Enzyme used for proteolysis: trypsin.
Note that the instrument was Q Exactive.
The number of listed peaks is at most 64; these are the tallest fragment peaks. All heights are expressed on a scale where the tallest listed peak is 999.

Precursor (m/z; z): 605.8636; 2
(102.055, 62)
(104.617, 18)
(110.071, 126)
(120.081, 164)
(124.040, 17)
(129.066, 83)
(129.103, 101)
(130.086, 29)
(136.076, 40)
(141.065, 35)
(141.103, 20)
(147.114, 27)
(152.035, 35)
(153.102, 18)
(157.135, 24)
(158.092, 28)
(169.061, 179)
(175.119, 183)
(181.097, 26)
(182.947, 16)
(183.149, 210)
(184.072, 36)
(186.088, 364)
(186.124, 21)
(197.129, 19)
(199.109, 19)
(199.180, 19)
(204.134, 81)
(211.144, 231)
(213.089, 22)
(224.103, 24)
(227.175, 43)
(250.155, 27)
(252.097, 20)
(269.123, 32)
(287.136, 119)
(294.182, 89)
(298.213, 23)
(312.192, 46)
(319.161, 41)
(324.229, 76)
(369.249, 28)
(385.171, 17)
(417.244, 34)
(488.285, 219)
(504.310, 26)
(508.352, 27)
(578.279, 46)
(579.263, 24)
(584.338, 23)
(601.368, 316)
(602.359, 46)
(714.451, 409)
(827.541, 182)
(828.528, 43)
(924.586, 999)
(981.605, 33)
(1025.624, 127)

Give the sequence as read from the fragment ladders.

The 2+ precursor ion, m/z 605.8636, has neutral mass 1209.713 Da.

y series from the C-terminal end, starting value H2O + H+ (19.018):
y1 175.119: +156.101 = R
y3 417.244: +242.125 = a gap consistent with E + L/I, or K + N
y4 488.285: +71.041 = A
y5 601.368: +113.083 = L/I
y6 714.451: +113.083 = L/I
y7 827.541: +113.090 = L/I
y8 924.586: +97.045 = P
y9 1025.624: +101.038 = T
From the last y ion to the intact peptide (MH+): 185.10 = a gap consistent with A + N, or G + Q

b ladder, starting at 1.007 for a proton, read from the N-terminus:
b2 186.088: +185.081 = a gap consistent with A + N, or G + Q
b3 287.136: +101.048 = T

Combined: <185.081>TPLLLA<242.125>R. These steps give only the mass of each gap. I and L are not distinguished.

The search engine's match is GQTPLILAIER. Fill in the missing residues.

185.081: GQ, 185.080 by calculation
242.125: IE, 242.127 by calculation
Peptide mass: 1209.708 Da (calculated).

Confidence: secure
Fragment matches: 175.119 [y1 +R], 417.244 [y3 +IE], 488.285 [y4 +A], 601.368 [y5 +L], 714.451 [y6 +I], 827.541 [y7 +L], 924.586 [y8 +P], 1025.624 [y9 +T], 186.088 [b2 +GQ], 287.136 [b3 +T], 584.338 [y5-NH3], 504.310 [y9-H2O++], 169.061 [b2-NH3], 269.123 [b3-H2O], 158.092 [a2], 181.097 [internal TP-H2O], 183.149 [internal PL-CO], 199.109 [internal TP], 199.180 [internal LI-CO], 211.144 [internal PL], 227.175 [internal LI], 294.182 [internal TPL-H2O], 298.213 [internal ILA], 312.192 [internal TPL], 324.229 [internal PLI], 508.352 [internal PLILA], 102.055 [imm(E)]